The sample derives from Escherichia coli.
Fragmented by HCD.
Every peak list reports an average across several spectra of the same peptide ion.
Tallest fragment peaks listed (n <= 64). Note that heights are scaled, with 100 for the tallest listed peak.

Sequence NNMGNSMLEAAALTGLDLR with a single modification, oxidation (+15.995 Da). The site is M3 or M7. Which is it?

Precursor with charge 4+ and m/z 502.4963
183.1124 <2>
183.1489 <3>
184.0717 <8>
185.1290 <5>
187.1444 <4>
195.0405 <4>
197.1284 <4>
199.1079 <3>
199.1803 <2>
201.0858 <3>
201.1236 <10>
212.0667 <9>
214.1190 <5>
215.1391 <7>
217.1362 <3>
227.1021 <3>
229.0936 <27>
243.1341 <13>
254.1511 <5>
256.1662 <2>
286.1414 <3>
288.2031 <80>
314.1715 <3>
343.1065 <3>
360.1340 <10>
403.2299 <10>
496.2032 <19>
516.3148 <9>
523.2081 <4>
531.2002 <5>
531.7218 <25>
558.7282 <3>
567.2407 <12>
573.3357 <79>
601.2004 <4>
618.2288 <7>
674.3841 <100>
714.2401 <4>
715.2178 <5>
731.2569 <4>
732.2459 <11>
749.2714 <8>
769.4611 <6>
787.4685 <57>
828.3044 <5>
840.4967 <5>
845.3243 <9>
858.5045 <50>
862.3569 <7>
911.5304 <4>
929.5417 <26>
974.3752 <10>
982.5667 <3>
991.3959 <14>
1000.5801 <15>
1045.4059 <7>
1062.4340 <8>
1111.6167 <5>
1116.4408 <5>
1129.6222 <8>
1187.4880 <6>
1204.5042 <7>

The evidence from b3 at 360.1340, b5 at 531.2002 and b6 at 618.2288 fits M7 and not M3. Site assignment: M7 (NNMGNSM[+15.9949]LEAAALTGLDLR).

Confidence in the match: almost certain
Marked peaks: {"int AL": 185.1290, "int LT-28": 187.1444, "int LT-18": 197.1284, "int EA": 201.0858, "b2-17": 212.0667, "int AAA": 214.1190, "int LT": 215.1391, "b2": 229.0936, "int LE": 243.1341, "int AAL": 256.1662, "int GLD": 286.1414, "y2": 288.2031, "int LEA": 314.1715, "b3-17": 343.1065, "b3": 360.1340, "y3": 403.2299, "y4": 516.3148, "b5": 531.2002, "y5": 573.3357, "b6-17": 601.2004, "b6": 618.2288, "y6": 674.3841, "y7-18": 769.4611, "y7": 787.4685, "y8-18": 840.4967, "y8": 858.5045, "y9-18": 911.5304, "y9": 929.5417, "y10-18": 982.5667, "y10": 1000.5801, "y11-18": 1111.6167, "y11": 1129.6222}